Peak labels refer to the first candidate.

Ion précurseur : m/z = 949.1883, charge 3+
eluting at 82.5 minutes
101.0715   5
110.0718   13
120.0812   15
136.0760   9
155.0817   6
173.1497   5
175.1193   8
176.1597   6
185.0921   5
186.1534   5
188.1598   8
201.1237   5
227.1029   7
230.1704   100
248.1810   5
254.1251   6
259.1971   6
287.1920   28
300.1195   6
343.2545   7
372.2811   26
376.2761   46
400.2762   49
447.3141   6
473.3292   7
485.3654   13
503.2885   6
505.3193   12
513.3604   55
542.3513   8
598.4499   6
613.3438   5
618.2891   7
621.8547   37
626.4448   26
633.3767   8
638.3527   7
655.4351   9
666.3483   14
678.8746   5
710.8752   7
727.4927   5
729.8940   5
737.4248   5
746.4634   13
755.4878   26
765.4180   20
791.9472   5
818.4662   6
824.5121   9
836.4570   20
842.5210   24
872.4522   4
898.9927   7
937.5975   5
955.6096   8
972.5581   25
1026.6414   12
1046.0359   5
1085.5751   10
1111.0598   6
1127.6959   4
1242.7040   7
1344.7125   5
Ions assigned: y1 +K(+229.16) = 376.2761 | y2 +E = 505.3193 | y3 +Q = 633.3767 | y4 +L = 746.4634 | y6 +PE = 972.5581 | y8 +NR = 1242.7040 | y8++ = 621.8547 | y10++ +TD = 729.8940 | y16++ = 1046.0359 | b1 +(+229.16)-G = 287.1920 | b2 +L = 400.2762 | b3 +L = 513.3604 | b4 +I = 626.4448 | b5 +E = 755.4878 | b6 +S = 842.5210 | b7 +L = 955.6096 | b8 +A = 1026.6414 | b9 +T = 1127.6959 | y8-NH3++ = 613.3438 | b6-H2O = 824.5121 | b7-H2O = 937.5975 | a1 = 259.1971 | a2 = 372.2811 | a3 = 485.3654 | a4 = 598.4499 | a5 = 727.4927 | int SL = 201.1237 | int PE = 227.1029 | imm(Q) = 101.0715 | whole tag = 230.1704
Proposed peptide: (+229.16)-GLLIESLATMETDNRPELQEK(+229.16)
Probability correct: 99%
Calculated mass: 2844.5309 Da
Error: +4.3 ppm
Share of listed intensity explained: 68%
Protein match: Proteasome adapter and scaffold protein ECM29 (Ecpas, Q6PDI5)
Residues: 1808-1828
Species: Mus musculus
Measured neutral mass: 2844.543 Da
Stretches of unproven order: M10-E11, T12-D13, N14-R15, P16-E17

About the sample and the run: The sample material stems from Mus musculus. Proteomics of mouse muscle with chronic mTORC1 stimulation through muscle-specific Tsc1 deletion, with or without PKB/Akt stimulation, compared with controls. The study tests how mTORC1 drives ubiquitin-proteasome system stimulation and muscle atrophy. Recorded for this sample: material: skeletal muscle. Enzyme used for proteolysis: trypsin. What were the spectra measured on? Q Exactive HF.